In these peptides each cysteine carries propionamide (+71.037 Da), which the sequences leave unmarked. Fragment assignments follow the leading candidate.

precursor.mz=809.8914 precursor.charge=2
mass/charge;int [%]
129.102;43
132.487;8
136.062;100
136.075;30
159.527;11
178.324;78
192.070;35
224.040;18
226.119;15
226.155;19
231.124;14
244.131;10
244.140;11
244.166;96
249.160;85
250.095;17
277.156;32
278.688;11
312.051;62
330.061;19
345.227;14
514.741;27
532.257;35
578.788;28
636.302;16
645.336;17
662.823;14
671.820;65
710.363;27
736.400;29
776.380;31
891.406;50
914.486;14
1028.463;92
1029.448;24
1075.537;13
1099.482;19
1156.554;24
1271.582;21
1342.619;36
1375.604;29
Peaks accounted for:
m/z 244.17: y2 +PK
m/z 532.26: y5 +GGC
m/z 645.34: y6 +L
m/z 776.38: y7 +M
m/z 891.41: y8 +N[Deamidated]
m/z 1028.46: y9 +H
m/z 514.74: y9++
m/z 1156.55: y10 +K
m/z 578.79: y10++
m/z 1271.58: y11 +D
m/z 636.30: y11++
m/z 1342.62: y12 +A
m/z 671.82: y12++
m/z 277.16: b2 +YI
m/z 1375.60: b12
m/z 129.10: y1-H2O
m/z 226.16: y2-H2O
m/z 662.82: y12-H2O++
m/z 710.36: b6-H2O
m/z 249.16: a2
m/z 244.13: int. DK
m/z 136.08: immonium Y
Best match: YIADKHN[Deamidated]MLGGCPK
How sure: secure
Modifications: deamidation on N7; Molecular formula: C70H111N19O21S2; Monoisotopic mass: 1617.7643 Da; Explained intensity: 62%

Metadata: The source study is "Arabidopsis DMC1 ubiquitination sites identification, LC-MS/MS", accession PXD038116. Experimental condition: organism: Arabidopsis thaliana; material: recombinant DMC1 protein purified from Escherichia coli; treatment: in vitro ubiquitination assay. The peptides result from digestion with trypsin. The instrument in this experiment was Orbitrap Fusion Lumos.